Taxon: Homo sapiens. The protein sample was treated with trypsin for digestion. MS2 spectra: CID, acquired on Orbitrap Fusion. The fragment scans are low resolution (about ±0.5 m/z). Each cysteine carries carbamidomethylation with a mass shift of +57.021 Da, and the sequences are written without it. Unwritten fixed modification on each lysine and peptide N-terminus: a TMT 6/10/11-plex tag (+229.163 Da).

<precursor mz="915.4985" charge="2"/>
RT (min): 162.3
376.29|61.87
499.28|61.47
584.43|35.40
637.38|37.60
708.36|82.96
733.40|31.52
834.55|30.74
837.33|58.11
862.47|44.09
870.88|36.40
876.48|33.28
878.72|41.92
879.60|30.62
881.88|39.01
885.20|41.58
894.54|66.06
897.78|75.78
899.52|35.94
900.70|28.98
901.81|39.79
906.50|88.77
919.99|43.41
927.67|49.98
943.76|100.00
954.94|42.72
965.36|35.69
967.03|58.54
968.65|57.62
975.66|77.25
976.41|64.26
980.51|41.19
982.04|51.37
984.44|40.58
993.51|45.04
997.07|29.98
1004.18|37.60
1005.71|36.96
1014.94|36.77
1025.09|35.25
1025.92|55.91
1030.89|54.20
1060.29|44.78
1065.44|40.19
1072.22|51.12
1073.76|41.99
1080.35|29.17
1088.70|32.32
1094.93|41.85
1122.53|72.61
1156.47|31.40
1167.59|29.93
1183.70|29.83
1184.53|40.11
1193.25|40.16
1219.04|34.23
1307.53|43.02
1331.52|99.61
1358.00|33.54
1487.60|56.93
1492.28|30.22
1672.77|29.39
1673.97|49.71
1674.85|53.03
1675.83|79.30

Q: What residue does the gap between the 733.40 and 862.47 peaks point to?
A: The gap equals 129.07 and corresponds to glutamate (E), which has a residue mass of 129.04.

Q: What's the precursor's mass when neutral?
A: A neutral mass of 1828.982 Da follows from (m/z − 1.00728) × 2.

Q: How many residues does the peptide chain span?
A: A total of 12 residues.

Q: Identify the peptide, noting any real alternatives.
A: LGVFSEMEANFK, probability 99%

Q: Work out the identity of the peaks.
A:
mz,ion
376.29,y1
499.28,b3
637.38,y3
708.36,y4
733.40,b5
837.33,y5
862.47,b6
906.50,parent-H2O²⁺
968.65,y6
993.51,b7
1080.35,y7-NH3
1122.53,b8
1167.59,y8-NH3
1184.53,y8
1307.53,b10
1331.52,y9
1487.60,y11

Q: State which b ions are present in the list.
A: b3, b5, b6, b7, b8 and b10.